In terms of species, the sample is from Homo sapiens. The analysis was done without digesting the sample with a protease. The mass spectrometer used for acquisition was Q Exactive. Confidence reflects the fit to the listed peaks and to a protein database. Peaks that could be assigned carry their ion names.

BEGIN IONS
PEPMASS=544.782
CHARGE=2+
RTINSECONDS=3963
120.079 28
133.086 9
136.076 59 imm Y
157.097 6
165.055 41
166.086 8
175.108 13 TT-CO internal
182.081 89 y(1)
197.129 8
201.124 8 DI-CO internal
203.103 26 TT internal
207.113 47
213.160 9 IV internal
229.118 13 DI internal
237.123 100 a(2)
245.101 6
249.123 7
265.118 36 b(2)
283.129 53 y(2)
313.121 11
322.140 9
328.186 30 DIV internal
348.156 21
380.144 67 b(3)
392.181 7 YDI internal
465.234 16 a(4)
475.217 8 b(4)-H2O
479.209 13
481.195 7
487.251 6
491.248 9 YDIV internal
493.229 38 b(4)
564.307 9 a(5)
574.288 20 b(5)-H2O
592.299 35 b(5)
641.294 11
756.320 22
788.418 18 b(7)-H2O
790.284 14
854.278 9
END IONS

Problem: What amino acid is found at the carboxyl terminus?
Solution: Tyrosine, Y.

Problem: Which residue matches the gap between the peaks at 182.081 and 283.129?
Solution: The observed gap, 101.048, agrees with the residue mass of threonine (T), 101.048.

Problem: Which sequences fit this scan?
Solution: TYDIVITTY
How sure: near certain

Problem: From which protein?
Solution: Transcription termination factor 2 (TTF2, Q9UNY4), residues 688 to 696.